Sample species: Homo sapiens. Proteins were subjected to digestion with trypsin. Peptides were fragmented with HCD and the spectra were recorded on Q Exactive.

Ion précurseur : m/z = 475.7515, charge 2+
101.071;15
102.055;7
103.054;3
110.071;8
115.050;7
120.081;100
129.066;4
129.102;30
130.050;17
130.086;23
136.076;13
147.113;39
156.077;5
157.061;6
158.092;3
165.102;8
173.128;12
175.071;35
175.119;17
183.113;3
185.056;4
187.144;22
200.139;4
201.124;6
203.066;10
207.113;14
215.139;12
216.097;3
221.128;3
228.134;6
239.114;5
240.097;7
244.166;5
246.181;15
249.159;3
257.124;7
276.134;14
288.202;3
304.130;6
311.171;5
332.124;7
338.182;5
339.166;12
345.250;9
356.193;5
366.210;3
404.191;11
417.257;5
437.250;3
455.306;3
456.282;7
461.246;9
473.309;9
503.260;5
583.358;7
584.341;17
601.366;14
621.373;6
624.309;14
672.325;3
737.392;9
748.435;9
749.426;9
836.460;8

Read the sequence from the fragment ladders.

The precursor at m/z 475.7515, charge 2+, has a neutral mass of 949.488 Da.

y ladder as read from the C-terminus, with water plus a proton (19.018) as the base:
y1 147.113: +128.095 = K
y2 246.181: +99.068 = V
y3 345.250: +99.069 = V
y4 473.309: +128.059 = Q
y5 601.366: +128.057 = Q
y6 748.435: +147.069 = F
Between the last y ion and the whole peptide (MH+): 202.06 = a gap that fits A + M, or C + V, or D + S (order open)

The steps fix <202.06>FQQVVK, where a mass stands for residues that they leave open.

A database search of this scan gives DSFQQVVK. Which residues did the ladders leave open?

202.06 Da is DS, whose residues add up to 202.059.
Peptide mass: 949.487 Da (calculated).

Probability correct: 0.99
Marked peaks: Q immonium 101.071, F immonium 120.081, y1-H2O 129.102, y1-NH3 130.086, y1 147.113, a2 175.071, b2-H2O 185.056, internal QV-CO 200.139, b2 203.066, internal QV 228.134, y2 246.181, internal QQ 257.124, internal FQ 276.134, b3-H2O 332.124, y3 345.250, internal QQV 356.193, y6-NH3++ 366.210, internal FQQ 404.191, y4-NH3 456.282, y4 473.309, internal FQQV 503.260, y5-NH3 584.341, y5 601.366, y6 748.435